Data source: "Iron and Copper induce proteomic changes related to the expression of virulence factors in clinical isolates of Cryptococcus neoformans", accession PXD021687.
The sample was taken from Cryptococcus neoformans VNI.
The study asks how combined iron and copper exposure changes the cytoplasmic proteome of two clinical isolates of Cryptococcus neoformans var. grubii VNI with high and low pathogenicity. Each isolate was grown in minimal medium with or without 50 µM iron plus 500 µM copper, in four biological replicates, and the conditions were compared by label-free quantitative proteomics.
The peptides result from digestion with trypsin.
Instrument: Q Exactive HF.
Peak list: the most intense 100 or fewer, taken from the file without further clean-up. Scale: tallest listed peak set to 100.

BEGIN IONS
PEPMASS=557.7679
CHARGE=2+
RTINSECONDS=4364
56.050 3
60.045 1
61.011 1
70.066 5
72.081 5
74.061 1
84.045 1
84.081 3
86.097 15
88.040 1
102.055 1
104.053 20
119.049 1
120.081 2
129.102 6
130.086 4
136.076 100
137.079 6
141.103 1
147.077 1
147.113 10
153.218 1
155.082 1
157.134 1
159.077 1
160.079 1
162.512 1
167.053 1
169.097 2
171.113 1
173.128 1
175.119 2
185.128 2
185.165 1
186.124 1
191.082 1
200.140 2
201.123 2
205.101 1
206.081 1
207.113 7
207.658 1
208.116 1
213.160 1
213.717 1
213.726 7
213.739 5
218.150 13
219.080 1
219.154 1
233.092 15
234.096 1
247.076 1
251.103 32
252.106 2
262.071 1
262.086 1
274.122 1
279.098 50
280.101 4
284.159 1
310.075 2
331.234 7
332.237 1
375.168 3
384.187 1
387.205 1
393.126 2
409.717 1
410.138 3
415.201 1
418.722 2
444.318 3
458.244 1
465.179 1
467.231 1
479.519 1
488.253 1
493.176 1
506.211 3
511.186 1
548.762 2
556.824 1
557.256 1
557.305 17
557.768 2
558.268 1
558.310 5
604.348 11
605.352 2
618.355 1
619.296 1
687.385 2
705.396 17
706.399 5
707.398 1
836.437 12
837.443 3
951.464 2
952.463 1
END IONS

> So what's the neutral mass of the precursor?
Neutral mass: 1113.521 Da; formula: (m/z − 1.00728) × 2.

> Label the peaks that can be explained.
147.113 is y1; 218.150 is y2; 331.234 is y3; 444.318 is y4; 604.348 is y5; 705.396 is y6; 836.437 is y7; 418.722 is y7^2+; 951.464 is y8; 279.098 is b2; 410.138 is b3; 511.186 is b4; 129.102 is y1-H2O; 130.086 is y1-NH3; 200.140 is y2-H2O; 201.123 is y2-NH3; 687.385 is y6-H2O; 409.717 is y7-H2O^2+; 467.231 is y8-H2O^2+; 493.176 is b4-H2O; 251.103 is a2; 548.762 is precursor-H2O^2+; 557.768 is precursor^2+; 157.134 is int IA-CO; 185.128 is int IA; 219.080 is int DM-CO; 247.076 is int DM; 262.086 is int TC(cam); 274.122 is int C(cam)I; 375.168 is int TC(cam)I; 387.205 is int C(cam)II; 393.126 is int MTC(cam); 458.244 is int C(cam)IIA; 488.253 is int TC(cam)II; 506.211 is int MTC(cam)I; 74.061 is imm T; 84.081 is imm K-NH3; 86.097 is imm L/I; 88.040 is imm D; 104.053 is imm M; 136.076 is imm Y; 137.079 is imm Y isotope; 219.154 is y2 isotope; 252.106 is a2 isotope; 280.101 is b2 isotope; 332.237 is y3 isotope; 558.268 is precursor^2+ isotope; 605.352 is y5 isotope; 706.399 is y6 isotope; 707.398 is y6 2nd isotope; 837.443 is y7 isotope; 952.463 is y8 isotope

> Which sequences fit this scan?
1. YDMTC(cam)IIAK (confident)

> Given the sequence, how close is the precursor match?
Calculated m/z: 557.7672; error: +1.2 ppm.

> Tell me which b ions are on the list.
b2, b3 and b4.